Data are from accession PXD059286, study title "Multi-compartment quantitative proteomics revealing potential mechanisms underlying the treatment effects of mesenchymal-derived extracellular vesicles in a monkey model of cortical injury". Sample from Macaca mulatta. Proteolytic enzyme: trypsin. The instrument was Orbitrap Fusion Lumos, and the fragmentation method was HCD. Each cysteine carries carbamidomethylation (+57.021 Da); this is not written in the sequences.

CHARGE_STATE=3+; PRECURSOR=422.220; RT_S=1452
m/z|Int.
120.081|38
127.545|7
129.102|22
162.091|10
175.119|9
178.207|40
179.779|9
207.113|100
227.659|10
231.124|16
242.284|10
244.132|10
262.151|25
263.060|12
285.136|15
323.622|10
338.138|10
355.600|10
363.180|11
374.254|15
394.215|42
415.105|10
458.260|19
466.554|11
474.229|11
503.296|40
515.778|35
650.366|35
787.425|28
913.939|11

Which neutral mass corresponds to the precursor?
Subtract 1.00728 from the m/z and multiply the result by 3: 1263.638 Da.

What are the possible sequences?
SFDKHFEKAR (high, 99%)

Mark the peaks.
207.11 (a2) | 394.22 (y6^2) | 503.30 (y4) | 120.08 (immonium F) | 515.78 (y8^2) | 650.37 (y5) | 787.43 (y6) | 458.26 (y7^2) | 374.25 (y3) | 285.14 (int HF) | 244.13 (int DK) | 175.12 (y1)

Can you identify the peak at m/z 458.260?
For m/z 458.260, the assignment is y7^2: the last 7 residues (KHFEKAR), charge 2+.

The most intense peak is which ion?
That's a2 at m/z 207.113, in other words the first 2 residues (SF), charge 1+, minus CO.

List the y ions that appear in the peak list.
y1, y3, y4, y5, y6, y7 and y8.

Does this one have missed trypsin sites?
2; cleavage was missed after K4 and K8.